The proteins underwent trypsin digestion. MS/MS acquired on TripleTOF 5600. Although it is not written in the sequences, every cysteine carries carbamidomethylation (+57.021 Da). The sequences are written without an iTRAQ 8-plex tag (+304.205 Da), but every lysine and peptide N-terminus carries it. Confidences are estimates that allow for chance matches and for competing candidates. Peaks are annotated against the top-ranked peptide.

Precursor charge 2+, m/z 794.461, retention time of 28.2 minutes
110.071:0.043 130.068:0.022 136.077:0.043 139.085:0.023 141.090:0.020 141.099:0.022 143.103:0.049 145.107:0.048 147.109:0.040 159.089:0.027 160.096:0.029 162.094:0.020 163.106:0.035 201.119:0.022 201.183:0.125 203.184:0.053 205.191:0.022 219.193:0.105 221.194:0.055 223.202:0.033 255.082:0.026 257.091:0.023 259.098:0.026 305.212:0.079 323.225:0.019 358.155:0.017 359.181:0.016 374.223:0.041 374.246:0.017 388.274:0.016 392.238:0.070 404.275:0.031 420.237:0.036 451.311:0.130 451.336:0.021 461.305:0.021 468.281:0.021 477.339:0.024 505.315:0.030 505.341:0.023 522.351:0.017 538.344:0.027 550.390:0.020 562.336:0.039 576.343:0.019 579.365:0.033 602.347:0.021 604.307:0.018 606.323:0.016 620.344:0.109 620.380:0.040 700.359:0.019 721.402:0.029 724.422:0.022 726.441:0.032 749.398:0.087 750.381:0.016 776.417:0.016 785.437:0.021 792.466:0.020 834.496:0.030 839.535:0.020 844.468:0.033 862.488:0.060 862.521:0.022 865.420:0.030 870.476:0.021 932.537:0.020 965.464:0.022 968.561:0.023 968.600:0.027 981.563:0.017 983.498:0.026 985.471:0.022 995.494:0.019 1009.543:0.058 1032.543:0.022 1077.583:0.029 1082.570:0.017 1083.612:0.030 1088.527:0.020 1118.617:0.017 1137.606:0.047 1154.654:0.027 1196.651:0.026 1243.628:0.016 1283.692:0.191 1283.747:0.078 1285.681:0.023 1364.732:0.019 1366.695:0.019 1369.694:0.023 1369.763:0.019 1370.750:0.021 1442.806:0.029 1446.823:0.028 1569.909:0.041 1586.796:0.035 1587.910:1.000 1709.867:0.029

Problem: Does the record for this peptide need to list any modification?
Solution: No, there is none to report.

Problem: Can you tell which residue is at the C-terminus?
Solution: Lysine, symbol K.

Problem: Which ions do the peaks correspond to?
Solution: 451.311 is y1 | 579.365 is y2 | 726.441 is y3 | 839.535 is y4 | 968.561 is y5 | 1083.612 is y6 | 392.238 is b1 | 620.344 is b3 | 749.398 is b4 | 862.488 is b5 | 1009.543 is b6 | 1137.606 is b7 | 562.336 is y2-NH3 | 602.347 is b3-H2O | 844.468 is b5-H2O | 477.339 is a2 | 721.402 is a4 | 1587.910 is precursor | 305.212 is intact tag

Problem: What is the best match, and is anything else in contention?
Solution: SLDELFQK (prob. 90%); else SLDEIFQK (prob. 10%)
Mass alone cannot separate the I and L versions.